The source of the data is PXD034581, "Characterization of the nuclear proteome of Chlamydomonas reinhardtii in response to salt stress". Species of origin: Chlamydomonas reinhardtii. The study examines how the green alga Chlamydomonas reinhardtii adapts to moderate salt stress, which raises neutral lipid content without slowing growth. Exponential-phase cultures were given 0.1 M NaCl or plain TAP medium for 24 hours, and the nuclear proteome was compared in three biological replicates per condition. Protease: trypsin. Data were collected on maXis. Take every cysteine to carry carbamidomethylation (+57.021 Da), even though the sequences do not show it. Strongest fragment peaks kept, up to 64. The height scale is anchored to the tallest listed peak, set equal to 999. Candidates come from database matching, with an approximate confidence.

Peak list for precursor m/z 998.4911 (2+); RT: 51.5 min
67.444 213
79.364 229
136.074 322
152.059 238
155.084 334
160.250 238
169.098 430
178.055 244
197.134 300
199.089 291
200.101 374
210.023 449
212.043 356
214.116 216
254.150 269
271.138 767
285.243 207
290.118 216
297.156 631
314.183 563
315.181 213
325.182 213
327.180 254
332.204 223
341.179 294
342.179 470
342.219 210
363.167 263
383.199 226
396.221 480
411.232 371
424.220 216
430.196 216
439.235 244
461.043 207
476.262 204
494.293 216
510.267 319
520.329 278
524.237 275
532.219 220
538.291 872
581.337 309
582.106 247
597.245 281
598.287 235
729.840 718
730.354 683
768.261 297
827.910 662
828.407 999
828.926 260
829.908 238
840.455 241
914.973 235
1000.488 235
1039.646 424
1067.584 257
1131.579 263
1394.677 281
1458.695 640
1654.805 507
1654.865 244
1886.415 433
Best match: GAAAAPVPDDPTAAAAM(ox)AAAAAK
Match confidence: 90%
Formula: C84H138N24O30S
Calculated monoisotopic mass: 1994.9731 Da
Explained intensity: 39%
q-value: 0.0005
Source protein: C2H2-type domain-containing protein (CHLRE_03g152150v5, A8J2L0)
Location: 208-230
Observed mass: 1994.968 Da
Order taken from the database: G1-A3, P8-D10, P11-K23
Peak annotations: 1131.58 = y13, 1458.70 = y16, 729.84 = y16(2+), 1654.81 = y18, 827.91 = y18(2+), 200.10 = b3, 271.14 = b4, 342.18 = b5, 439.24 = b6, 538.29 = b7, 1067.58 = y13-64, 314.18 = a5, 411.23 = a6, 214.12 = int AAA, 290.12 = int AAM(ox), 341.18 = int PTAA, 524.24 = int PVPDD, 828.41 = y18(2+) 13C